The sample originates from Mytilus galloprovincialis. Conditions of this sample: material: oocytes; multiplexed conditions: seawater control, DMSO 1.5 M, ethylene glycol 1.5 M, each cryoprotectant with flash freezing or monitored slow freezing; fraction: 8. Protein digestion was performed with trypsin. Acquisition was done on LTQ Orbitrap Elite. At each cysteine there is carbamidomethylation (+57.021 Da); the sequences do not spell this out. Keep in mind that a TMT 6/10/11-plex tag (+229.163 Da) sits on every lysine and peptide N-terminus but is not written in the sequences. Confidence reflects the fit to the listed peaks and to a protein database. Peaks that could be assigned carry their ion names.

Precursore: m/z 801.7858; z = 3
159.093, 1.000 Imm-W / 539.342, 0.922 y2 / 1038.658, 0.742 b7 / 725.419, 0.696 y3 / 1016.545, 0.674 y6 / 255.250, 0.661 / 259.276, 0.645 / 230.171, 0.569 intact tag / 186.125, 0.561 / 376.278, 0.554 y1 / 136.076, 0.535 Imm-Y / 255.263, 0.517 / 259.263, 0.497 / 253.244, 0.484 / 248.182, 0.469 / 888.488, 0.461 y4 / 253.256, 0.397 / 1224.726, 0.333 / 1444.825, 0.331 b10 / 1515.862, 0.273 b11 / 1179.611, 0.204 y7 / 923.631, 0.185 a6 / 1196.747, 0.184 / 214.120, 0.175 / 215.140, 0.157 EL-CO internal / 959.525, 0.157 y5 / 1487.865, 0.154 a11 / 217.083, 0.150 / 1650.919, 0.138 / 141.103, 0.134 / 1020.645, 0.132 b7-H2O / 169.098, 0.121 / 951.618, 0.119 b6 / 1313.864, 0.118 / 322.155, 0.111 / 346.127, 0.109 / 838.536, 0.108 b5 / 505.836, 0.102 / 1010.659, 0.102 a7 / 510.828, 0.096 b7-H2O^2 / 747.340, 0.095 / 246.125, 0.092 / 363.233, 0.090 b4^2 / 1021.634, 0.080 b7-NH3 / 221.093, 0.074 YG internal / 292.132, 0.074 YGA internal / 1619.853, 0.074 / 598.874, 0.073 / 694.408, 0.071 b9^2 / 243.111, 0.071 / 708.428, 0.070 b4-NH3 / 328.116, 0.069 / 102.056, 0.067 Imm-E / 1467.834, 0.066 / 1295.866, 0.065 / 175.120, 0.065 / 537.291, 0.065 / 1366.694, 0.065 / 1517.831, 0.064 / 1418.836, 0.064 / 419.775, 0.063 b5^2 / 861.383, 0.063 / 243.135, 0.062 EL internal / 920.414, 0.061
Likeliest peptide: RLPELISWYGAYWYK
Chance of being right: 0.99
Not ruled out: none close
Modifications: only the fixed ones | Molecular formula: C113[13C]8H173N23[15N]2O26 | Backbone bonds with an ion: 11 of 14 | From protein: Carnitine O-palmitoyltransferase 2 (MGAL_10B052332, A0A8B6EIF1) | Residues the ladder does not order: R1-E4